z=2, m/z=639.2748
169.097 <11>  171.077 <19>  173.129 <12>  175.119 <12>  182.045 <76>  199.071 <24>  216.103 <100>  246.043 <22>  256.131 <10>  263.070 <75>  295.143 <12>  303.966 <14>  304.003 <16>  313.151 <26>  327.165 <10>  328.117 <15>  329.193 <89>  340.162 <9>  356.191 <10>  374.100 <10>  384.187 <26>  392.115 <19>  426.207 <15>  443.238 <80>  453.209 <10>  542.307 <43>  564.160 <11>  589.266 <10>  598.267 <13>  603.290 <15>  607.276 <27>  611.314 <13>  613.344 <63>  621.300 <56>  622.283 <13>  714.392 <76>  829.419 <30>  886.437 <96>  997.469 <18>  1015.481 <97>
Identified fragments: 175.119 y1 +R | 329.193 y3 +PG | 443.238 y4 +N | 542.307 y5 +V | 613.344 y6 +A | 714.392 y7 +T | 829.419 y8 +D | 886.437 y9 +G | 1015.481 y10 +E | 263.070 b2 +DM[Oxidation] | 392.115 b3 +E | 564.160 b5 +GD | 426.207 y4-NH3 | 997.469 y10-H2O | 199.071 b2-CH4SO | 328.117 b3-CH4SO | 374.100 b3-H2O | 607.276 p-CH4SO++
Interpretation: DM[Oxidation]EGDTAVNPGR, probability 99%
Calculated mass: 1276.5354 Da
Precursor error: -0.3 ppm

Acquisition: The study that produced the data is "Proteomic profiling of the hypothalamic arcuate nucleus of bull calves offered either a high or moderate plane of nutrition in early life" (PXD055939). The biological material was derived from Bos taurus. The sample: material: hypothalamic arcuate nucleus. Digestion: trypsin. The fragmentation method was HCD, and the measurements were made on Q Exactive HF.